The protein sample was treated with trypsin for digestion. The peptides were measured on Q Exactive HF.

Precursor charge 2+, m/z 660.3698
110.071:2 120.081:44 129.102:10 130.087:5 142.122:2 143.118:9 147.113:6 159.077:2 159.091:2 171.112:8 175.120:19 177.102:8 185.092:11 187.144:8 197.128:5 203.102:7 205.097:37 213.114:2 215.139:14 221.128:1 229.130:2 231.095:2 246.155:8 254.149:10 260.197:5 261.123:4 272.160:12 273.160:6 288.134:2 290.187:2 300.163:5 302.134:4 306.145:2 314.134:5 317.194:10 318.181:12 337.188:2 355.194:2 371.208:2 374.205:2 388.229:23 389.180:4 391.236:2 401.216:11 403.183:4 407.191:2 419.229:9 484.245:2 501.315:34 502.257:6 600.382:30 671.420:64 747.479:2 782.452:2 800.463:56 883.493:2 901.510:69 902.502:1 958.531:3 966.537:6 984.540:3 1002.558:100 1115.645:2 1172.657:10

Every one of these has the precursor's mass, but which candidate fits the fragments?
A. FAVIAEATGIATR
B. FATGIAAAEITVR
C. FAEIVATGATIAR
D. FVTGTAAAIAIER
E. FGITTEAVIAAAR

Candidate E: FGITTEAVIAAAR.

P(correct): 99%
Fragment matches: {"120.08": "immonium F", "143.12": "int. GI-CO", "171.11": "int. GI", "175.12": "y1", "177.10": "a2", "185.09": "int. TT-H2O", "187.14": "int. IT-CO", "197.13": "int. IT-H2O", "203.10": "int. TT", "205.10": "b2", "215.14": "int. IT", "229.13": "y2-NH3", "231.10": "int. TE", "246.16": "y2", "254.15": "int. GIT-H2O", "272.16": "int. GIT", "290.19": "a3", "300.16": "y3-NH3", "302.13": "int. TEA", "317.19": "y3", "318.18": "b3", "371.21": "y4-NH3", "388.23": "y4", "391.24": "a4", "401.22": "b4-H2O", "403.18": "int. TTEA", "419.23": "b4", "501.32": "y5", "600.38": "y6", "671.42": "y7", "782.45": "y8-H2O", "800.46": "y8", "883.49": "y9-H2O", "901.51": "y9", "984.54": "y10-H2O", "1002.56": "y10", "1115.65": "y11", "1172.66": "y12"}